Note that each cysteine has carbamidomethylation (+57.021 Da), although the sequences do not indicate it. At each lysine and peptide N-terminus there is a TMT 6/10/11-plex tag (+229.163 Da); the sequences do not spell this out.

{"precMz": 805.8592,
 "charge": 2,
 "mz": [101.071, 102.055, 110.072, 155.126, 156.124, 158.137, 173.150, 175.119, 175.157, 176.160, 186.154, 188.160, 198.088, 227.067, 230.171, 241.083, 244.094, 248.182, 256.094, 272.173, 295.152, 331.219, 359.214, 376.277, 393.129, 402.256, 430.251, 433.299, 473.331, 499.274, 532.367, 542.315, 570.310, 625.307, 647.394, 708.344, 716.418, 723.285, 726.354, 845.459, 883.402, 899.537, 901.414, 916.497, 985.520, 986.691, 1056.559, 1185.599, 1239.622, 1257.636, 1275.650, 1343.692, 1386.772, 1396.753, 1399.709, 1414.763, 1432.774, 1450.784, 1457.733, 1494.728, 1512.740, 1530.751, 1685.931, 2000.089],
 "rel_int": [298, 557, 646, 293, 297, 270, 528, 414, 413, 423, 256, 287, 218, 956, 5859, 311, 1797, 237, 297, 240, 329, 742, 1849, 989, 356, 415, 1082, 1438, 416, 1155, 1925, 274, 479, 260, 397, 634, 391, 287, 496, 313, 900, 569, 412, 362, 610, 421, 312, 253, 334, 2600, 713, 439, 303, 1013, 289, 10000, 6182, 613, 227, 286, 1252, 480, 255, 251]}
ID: EAS[+79.9663]AES[+79.9663]DVGK
Reliability: 99%
Modified residues: phosphorylation on S3 and phosphorylation on S6
Molecular formula: C55[13C]8H107N13[15N]2O29P2
Matched intensity: 31%
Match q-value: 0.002
Organism: Homo sapiens
Order taken from the database: S3-S6
Ions assigned: y1 = 376.277, y2 = 433.299, y3 = 532.367, y4 = 647.394, b1 = 359.214, b2 = 430.251, y5-H3PO4 = 716.418, y6-H3PO4 = 845.459, y7-H3PO4 = 916.497, b3-H3PO4 = 499.274, b4-H3PO4 = 570.310, a1 = 331.219, a2 = 402.256, immonium E = 102.055, intact tag = 230.171

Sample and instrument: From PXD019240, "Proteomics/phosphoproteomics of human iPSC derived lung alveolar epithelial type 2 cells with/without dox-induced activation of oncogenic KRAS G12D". The sample analysed here came from Homo sapiens. Digestion protease: trypsin. The data come from Q Exactive HF-X. Fragment peaks have been charge-reduced to 1+ wherever their charge could be determined.